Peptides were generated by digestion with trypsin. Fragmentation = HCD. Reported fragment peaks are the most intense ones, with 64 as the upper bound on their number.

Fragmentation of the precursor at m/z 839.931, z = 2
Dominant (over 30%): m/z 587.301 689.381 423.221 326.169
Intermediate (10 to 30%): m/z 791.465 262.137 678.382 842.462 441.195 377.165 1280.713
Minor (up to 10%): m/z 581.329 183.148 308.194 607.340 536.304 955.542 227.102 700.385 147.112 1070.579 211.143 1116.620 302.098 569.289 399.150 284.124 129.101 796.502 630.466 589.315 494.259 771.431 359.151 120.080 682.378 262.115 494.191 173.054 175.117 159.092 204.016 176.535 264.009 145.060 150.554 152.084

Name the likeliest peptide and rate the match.
N[Deamidated]GEPPLDIAAIPLDDK (0.98)

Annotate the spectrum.
147.11 y1; 262.14 y2; 377.17 y3; 587.30 y5; 700.39 y6; 771.43 y7; 842.46 y8; 955.54 y9; 1070.58 y10; 1280.71 y12; 689.38 y13^2+; 173.05 b2; 302.10 b3; 399.15 b4; 129.10 y1-H2O; 359.15 y3-H2O; 569.29 y5-H2O; 682.38 y6-H2O; 145.06 a2; 183.15 internal-PL-CO; 211.14 internal-PL; 227.10 internal-EP; 284.12 internal-GEP; 308.19 internal-PPL; 326.17 internal-PLD; 423.22 internal-PPLD; 441.20 internal-PLDD; 536.30 internal-PPLDI; 581.33 internal-PLDIAA; 607.34 internal-PPLDIA

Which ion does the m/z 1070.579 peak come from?
The m/z 1070.579 peak is y10, meaning the last 10 residues (DIAAIPLDDK), charge 1+.

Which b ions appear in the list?
b2, b3 and b4.

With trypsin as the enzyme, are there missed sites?
Zero missed sites.